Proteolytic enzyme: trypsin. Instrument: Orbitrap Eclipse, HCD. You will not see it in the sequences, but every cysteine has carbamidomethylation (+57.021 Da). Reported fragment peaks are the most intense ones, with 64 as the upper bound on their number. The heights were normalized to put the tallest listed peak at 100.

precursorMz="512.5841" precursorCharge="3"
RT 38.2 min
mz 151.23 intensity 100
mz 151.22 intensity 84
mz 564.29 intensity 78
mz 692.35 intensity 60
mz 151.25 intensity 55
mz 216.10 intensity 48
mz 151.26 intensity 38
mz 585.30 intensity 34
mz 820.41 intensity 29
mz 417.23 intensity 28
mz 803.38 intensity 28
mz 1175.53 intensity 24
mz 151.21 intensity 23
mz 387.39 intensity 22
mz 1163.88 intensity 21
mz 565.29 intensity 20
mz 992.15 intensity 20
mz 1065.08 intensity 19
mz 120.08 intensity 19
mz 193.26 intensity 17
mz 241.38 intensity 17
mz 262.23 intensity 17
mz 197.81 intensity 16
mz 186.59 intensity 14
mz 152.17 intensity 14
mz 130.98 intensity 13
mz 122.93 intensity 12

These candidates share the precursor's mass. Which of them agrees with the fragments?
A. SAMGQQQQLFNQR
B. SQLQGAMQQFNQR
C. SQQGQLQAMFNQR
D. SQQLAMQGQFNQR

Choose B, SQLQGAMQQFNQR. Counting the matched b and y ions gives 2 for A, 6 for B, 3 for C and 4 for D.

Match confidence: 99%
Ions assigned: 417.23 is y(3) | 564.29 is y(4) | 692.35 is y(5) | 820.41 is y(6) | 216.10 is b(2) | 585.30 is b(6) | 803.38 is y(6)-NH3 | 120.08 is imm. F